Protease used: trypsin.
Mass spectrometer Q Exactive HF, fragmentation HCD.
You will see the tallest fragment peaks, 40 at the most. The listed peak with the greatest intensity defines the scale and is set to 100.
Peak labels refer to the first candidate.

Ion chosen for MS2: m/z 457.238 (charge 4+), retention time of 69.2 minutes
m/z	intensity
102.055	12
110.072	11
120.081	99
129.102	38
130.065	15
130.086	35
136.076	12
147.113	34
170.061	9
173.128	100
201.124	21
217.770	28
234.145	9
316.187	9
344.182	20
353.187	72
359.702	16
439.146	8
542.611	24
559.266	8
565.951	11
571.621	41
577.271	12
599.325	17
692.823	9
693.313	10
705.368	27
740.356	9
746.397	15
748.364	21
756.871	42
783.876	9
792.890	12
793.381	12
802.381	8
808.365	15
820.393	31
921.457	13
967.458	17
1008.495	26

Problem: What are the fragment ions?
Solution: 147.113 y1, 234.145 y2, 705.368 y5, 353.187 y5++, 820.393 y6, 967.458 y7, 756.871 y11++, 542.611 y12+++, 571.621 y13+++, 201.124 b2, 129.102 y1-H2O, 130.086 y1-NH3, 344.182 y5-H2O++, 802.381 y6-H2O, 748.364 y11-NH3++, 173.128 a2, 559.266 internal-ERWS, 102.055 imm(E), 120.081 imm(F)

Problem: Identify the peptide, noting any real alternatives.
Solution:
1) LSLNRQFFDERWSK (confident)

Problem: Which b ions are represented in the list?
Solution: b2.

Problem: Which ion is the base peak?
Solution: mz=173.128; ion=a2; description=the first 2 residues (LS), charge 1+, minus CO

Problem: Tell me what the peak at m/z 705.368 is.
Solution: m/z: 705.368 | Ion: y5 | Description: the last 5 residues (ERWSK), charge 1+

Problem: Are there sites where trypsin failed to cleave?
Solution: 2: after R5 and R11.